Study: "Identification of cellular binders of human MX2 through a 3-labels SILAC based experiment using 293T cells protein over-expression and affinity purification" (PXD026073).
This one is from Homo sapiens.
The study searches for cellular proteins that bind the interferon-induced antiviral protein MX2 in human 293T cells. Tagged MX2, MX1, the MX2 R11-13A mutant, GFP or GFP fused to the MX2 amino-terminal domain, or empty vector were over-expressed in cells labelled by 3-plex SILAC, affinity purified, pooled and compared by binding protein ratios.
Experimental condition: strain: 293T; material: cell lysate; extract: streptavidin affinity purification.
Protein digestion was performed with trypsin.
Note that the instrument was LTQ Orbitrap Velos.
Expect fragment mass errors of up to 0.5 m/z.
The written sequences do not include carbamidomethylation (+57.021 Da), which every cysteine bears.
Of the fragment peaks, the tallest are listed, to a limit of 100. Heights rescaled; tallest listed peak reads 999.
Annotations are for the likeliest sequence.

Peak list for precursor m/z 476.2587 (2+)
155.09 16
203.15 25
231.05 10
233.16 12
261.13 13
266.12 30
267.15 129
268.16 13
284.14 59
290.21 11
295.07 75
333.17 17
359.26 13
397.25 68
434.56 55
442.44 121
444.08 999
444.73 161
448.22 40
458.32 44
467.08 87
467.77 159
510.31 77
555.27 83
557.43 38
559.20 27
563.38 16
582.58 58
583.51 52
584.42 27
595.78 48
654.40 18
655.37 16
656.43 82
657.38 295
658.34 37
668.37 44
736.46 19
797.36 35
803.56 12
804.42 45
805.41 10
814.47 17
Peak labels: {"155.09": "y_1", "284.14": "y_2", "397.25": "y_3", "510.31": "y_4", "657.38": "y_5", "804.42": "y_6", "295.07": "b_2", "555.27": "b_4", "668.37": "b_5", "797.36": "b_6", "266.12": "y_2-H2O", "267.15": "a_2 or y_2-NH3", "467.08": "parent-H2O 2+", "658.34": "y_5 M+1", "805.41": "y_6 M+1"}
Best match: M[Oxidation]FFLIEK[Label:13C(6)15N(2)]
Conf.: 0.99
Mods: oxidation on M1 and a heavy SILAC label on K7 | Precursor mass error: +0.2 ppm | Matched intensity: 34% | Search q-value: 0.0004 | Source protein: Interferon-induced GTP-binding protein Mx2 (MX2, P20592) | Location: 419-425 | Measured neutral mass: 950.503 Da | Order not shown by the fragments: none